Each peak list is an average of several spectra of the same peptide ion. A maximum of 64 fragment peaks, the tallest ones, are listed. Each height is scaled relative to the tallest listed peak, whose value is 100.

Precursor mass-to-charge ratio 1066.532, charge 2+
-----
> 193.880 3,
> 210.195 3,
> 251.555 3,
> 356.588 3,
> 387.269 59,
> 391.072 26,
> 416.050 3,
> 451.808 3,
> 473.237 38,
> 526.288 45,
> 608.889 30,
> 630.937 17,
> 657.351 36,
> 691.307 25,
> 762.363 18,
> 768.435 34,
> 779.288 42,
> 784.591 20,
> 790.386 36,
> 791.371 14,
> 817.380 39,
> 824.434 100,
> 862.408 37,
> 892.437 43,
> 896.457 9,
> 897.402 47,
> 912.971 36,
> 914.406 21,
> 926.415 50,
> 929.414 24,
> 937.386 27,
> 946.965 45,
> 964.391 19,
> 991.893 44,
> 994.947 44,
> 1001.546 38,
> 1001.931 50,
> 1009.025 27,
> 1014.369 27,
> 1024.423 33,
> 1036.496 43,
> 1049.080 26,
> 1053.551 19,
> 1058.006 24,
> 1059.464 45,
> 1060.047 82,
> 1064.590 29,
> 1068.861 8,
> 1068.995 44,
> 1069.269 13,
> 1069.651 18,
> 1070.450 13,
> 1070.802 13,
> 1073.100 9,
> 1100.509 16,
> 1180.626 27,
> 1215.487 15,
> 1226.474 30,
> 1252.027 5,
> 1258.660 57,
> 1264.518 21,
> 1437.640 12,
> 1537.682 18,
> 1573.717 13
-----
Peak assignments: y3 +VLR 387.27, y8 896.46, y11 +PQH 1258.66, y18++ 1009.03, b4 473.24, b7 +VNM 817.38, b17-NH3++ 914.41, prec-NH3++ 1058.01
Candidates:
#1 DLMIVNMGPQHPSMHGVLR (0.90)
Modifications: none | Formula: C91H150N28O25S3 | Explained intensity: 15% | Cleavages seen: 6 of 18 | Protein: NAD(P)H-quinone oxidoreductase subunit H, chloroplastic (ndhH, P25709) | Location: 9-27 | Organism: Zea mays | Residues whose order the peaks leave open: L2-I4, V5-M7, P9-H11, P12-G16, V17-R19

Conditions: The biological material was derived from Zea mays. Fragmentation was done with CID.